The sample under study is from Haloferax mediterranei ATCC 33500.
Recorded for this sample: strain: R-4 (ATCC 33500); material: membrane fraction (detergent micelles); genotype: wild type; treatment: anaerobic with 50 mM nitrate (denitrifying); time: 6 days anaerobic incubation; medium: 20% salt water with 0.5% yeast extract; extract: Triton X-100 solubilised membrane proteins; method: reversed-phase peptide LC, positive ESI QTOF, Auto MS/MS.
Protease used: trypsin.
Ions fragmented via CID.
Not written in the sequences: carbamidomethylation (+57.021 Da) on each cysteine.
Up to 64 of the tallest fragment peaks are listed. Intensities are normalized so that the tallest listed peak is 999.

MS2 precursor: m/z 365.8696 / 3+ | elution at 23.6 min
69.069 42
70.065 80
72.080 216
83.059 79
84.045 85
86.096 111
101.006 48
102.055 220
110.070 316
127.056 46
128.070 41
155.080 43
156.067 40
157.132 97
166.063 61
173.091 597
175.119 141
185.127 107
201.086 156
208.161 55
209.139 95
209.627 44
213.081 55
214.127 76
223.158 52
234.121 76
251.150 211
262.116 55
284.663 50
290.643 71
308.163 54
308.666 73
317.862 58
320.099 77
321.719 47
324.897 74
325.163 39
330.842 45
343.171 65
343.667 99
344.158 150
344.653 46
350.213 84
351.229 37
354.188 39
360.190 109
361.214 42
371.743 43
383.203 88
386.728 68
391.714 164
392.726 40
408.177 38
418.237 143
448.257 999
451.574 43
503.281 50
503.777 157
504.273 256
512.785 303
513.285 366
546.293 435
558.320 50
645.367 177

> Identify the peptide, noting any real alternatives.
#1 AEIHVQGSVR: 99%

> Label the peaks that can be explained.
72.08 = Imm-V, 84.05 = Imm-E-H2O, 86.10 = Imm-L/I, 102.06 = Imm-E, 110.07 = Imm-H, 173.09 = a2, 175.12 = y1, 201.09 = b2, 209.63 = y4++, 251.15 = int(IH), 360.19 = prec-NH3+++, 361.21 = y3, 383.20 = y7-NH3++, 391.71 = y7++, 418.24 = y4, 448.26 = y8++, 503.78 = y9-H2O++, 504.27 = y9-NH3++, 512.79 = y9++, 513.29 = y9++ isotope, 546.29 = y5, 645.37 = y6

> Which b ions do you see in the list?
b2.

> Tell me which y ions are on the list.
y1, y3, y4, y5, y6, y7, y8 and y9.